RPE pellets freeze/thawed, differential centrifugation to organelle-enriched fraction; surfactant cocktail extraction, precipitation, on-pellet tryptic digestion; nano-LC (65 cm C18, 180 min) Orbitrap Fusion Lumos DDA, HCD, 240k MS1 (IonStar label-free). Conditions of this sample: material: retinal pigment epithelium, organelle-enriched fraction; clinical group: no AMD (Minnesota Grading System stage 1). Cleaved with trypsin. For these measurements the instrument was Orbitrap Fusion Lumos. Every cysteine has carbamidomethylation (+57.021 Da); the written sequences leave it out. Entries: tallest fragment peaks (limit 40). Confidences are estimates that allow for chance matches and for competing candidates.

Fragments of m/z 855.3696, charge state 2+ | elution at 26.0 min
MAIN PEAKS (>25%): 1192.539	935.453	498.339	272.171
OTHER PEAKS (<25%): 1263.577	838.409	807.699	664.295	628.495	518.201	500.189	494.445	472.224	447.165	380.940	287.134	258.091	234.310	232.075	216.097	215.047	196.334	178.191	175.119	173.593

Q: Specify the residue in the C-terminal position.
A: Arginine (R)

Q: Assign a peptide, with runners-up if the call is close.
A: ACSQAPCPPEQPDPR
Match confidence: 99%

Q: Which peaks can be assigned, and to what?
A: 175.119 is y1, 272.171 is y2, 838.409 is y7, 935.453 is y8, 1192.539 is y10, 1263.577 is y11, 232.075 is b2, 447.165 is b4, 518.201 is b5, 500.189 is b5-H2O, 216.097 is internal-SQ, 258.091 is internal-PC, 287.134 is internal-SQA, 664.295 is internal-PPEQPD

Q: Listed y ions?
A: y1, y2, y7, y8, y10 and y11.

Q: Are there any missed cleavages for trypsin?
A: Missed sites: 0.

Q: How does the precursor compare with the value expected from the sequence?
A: By calculation the m/z is 855.3721, which means an error of -3.0 ppm.

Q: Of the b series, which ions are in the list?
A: b2, b4 and b5.